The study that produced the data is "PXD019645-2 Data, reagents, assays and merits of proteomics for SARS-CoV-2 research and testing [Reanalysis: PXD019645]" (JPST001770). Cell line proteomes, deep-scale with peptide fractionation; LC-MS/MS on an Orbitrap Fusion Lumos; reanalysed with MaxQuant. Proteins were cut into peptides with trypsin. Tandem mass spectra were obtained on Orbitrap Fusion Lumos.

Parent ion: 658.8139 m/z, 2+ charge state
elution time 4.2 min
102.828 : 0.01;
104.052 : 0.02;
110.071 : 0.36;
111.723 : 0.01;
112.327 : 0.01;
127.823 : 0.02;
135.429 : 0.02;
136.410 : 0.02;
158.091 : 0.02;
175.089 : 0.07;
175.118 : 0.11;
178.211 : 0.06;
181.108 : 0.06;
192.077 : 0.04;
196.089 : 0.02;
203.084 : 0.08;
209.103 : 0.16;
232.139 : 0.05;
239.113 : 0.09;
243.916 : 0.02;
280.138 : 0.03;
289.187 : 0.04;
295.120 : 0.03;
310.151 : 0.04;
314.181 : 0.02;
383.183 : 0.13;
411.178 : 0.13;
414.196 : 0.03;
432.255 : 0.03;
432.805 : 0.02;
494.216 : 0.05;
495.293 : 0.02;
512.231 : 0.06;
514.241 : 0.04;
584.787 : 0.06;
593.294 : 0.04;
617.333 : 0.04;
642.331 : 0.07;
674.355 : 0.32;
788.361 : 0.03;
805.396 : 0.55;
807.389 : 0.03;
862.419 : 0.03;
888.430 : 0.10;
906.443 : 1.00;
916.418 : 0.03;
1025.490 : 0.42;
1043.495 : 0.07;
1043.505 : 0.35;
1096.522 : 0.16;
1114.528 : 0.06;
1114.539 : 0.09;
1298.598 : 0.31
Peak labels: 175.118 = y1 +R, 232.139 = y2 +G, 432.255 = y4 +TV, 617.333 = y6 +NA, 674.355 = y7 +G, 805.396 = y8 +M, 906.443 = y9 +T, 1043.505 = y10 +H, 1114.539 = y11 +A, 593.294 = y12^2 +A, 203.084 = b2 +MA, 411.178 = b4 +AH, 512.231 = b5 +T, 158.091 = y1-NH3, 314.181 = y3-NH3, 788.361 = y8-NH3, 888.430 = y9-H2O, 1025.490 = y10-H2O, 1096.522 = y11-H2O, 584.787 = y12-NH3^2, 494.216 = b5-H2O, 175.089 = a2, 383.183 = a4, 181.108 = int AH-CO, 209.103 = int AH, 239.113 = int HT, 280.138 = int AAH, 310.151 = int AHT, 104.052 = imm M, 110.071 = imm H
What it could be:
#1 MAAHTMGNATVGR: 0.99
Mods: none
Chemical formula: C52H89N19O17S2
Intensity explained: 82%
Bond coverage: 10 of 12